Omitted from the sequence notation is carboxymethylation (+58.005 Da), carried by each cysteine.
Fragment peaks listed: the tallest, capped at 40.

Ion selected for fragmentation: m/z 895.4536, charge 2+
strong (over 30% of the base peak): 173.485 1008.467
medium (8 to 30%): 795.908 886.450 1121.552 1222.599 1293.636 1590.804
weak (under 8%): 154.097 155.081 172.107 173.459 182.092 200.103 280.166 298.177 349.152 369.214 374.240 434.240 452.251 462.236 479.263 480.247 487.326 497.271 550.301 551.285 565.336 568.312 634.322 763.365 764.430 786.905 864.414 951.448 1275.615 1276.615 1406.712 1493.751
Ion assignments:
| m/z | ion |
|---|---|
| 374.24 | y3 +NLK |
| 487.33 | y4 +L |
| 763.37 | y6 +CD |
| 864.41 | y7 +T |
| 951.45 | y8 +S |
| 1008.47 | y9 +G |
| 1121.55 | y10 +I |
| 1222.60 | y11 +T |
| 1293.64 | y12 +A |
| 1406.71 | y13 +I |
| 1493.75 | y14 +S |
| 1590.80 | y15 +P |
| 795.91 | y15++ |
| 200.10 | b2 +QA |
| 497.27 | b5 +PSI |
| 568.31 | b6 +A |
| 1275.62 | y12-H2O |
| 1276.62 | y12-NH3 |
| 786.91 | y15-H2O++ |
| 182.09 | b2-H2O |
| 479.26 | b5-H2O |
| 480.25 | b5-NH3 |
| 550.30 | b6-H2O |
| 551.29 | b6-NH3 |
| 764.43 | b8-H2O |
| 172.11 | a2 |
| 886.45 | parent-H2O++ |
| 280.17 | internal-PSI-H2O |
| 298.18 | internal-PSI |
| 369.21 | internal-APSI |
Possible sequences: {"QAPSIATIGSTCDLNLK": 0.99}
Precursor error: -0.1 ppm | Observed mass: 1788.893 Da | Residues the ladder does not order: Q1-A2, C12-D13, N15-K17

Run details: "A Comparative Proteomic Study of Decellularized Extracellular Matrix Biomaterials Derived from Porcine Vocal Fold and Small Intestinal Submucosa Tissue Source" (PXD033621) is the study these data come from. Source organism: Sus scrofa. The proteins underwent trypsin digestion. Run on Orbitrap Fusion.